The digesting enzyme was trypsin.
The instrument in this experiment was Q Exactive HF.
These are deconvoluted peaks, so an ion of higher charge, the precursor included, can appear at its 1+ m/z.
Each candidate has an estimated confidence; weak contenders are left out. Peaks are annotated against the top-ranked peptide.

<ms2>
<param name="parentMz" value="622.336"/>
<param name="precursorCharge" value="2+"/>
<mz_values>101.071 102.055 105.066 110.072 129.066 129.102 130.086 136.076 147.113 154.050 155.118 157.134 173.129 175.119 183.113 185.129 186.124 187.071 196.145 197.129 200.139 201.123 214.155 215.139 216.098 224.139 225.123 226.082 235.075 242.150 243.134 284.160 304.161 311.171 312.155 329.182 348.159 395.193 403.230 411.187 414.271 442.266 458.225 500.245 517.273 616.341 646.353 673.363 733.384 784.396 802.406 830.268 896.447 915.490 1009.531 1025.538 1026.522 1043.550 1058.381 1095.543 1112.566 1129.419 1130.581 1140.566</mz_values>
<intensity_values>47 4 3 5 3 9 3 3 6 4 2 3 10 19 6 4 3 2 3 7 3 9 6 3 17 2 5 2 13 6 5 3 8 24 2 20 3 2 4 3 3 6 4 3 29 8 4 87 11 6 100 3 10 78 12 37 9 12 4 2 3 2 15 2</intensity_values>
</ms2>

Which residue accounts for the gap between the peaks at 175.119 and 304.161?
The gap is 129.042, which matches glutamate (E), residue mass 129.043.

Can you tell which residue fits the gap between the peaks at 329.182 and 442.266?
The separation is 113.084, consistent with leucine or isoleucine (L/I) at residue mass 113.084.

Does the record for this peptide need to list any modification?
No reportable modification.

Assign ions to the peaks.
* 101.071 = imm. Q
* 102.055 = imm. E
* 173.129 = a2
* 175.119 = y1
* 183.113 = b2-H2O
* 187.071 = internal-EG
* 201.123 = b2
* 214.155 = internal-QL-CO
* 215.139 = internal-LE-CO
* 216.098 = internal-SQ
* 225.123 = internal-LE-H2O
* 242.150 = internal-QL
* 243.134 = internal-LE
* 304.161 = y2
* 311.171 = b3-H2O
* 312.155 = b3-NH3
* 329.182 = b3
* 403.230 = y3
* 414.271 = a4
* 442.266 = b4
* 458.225 = internal-SQLE
* 500.245 = y4-NH3
* 517.273 = y4
* 616.341 = y5
* 673.363 = y6
* 784.396 = y7-H2O
* 802.406 = y7
* 915.490 = y8
* 1025.538 = y9-H2O
* 1026.522 = y9-NH3
* 1043.550 = y9
* 1112.566 = y10-H2O
* 1130.581 = y10

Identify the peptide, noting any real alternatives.
LSQLEGVNVER, 99%